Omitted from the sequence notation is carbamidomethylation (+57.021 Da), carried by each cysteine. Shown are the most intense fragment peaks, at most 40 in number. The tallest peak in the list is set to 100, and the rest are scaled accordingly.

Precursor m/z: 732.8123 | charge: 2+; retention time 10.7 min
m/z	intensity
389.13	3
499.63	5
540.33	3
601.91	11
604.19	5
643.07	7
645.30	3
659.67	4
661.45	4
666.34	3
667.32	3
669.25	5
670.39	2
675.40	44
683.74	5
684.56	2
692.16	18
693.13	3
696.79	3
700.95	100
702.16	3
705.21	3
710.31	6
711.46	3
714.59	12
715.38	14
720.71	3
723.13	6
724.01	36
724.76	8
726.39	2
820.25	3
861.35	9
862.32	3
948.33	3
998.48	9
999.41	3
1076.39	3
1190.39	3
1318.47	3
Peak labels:
y3 389.13
y5 645.30
y7 861.35
y8 998.48
y8++ 499.63
y10++ 601.91
y11++ 675.40
b5 604.19
b7 820.25
b8 948.33
b9 1076.39
b10 1190.39
b11 1318.47
a6 705.21
y6-NH3 or b6-H2O 715.38
p-H2O++ 724.01
p-NH3++ 724.76
y7 isotope 862.32
y8 isotope 999.41
Peptide candidates:
1. DM[Oxidation]GFHESQQNQK: 99%
Modifications: oxidation on M2 | Chemical formula: C59H89N19O23S | Share of listed intensity explained: 46% | Cleavages seen: 9 of 11 | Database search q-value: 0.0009 | Observed mass: 1463.610 Da | Termini: one end was not made by the enzyme

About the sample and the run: The sample: run type: standard; material: synthetic tryptic peptide pool. MS/MS on Orbitrap Fusion ETD, fragmentation by CID. MS2 resolution: low (0.5 m/z tolerance). Sample: chemically synthesised peptides.